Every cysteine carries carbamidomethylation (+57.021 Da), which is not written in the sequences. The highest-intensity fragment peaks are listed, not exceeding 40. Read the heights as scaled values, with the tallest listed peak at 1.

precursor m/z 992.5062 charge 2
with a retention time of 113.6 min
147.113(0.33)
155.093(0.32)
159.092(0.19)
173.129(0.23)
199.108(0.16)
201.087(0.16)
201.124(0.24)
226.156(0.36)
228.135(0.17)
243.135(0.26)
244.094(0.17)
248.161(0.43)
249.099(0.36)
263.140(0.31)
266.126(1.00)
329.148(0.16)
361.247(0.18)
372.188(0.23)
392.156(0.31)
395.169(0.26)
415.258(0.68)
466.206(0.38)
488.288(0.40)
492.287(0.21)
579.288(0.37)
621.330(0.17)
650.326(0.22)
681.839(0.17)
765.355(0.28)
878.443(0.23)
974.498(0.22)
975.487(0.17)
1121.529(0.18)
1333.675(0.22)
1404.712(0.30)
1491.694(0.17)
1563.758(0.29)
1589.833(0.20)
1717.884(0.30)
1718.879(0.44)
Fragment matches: 147.113 y1, 248.161 y2, 249.099 b2-NH3, 266.126 b2, 361.247 y3, 372.188 internal KNE, 492.287 b4, 1718.879 y15
Top hit: QHLINEVDKNEDGMLTK (0.50)
Neutral mass: 1982.998 Da

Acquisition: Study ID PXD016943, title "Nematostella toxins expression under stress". The material is from Nematostella vectensis. Sample conditions: material: whole polyps (3 females pooled); strain: North Carolina population; treatment: control (20 °C, normal conditions). Enzyme: trypsin. The instrument in this experiment was Q Exactive; ions were fragmented by HCD.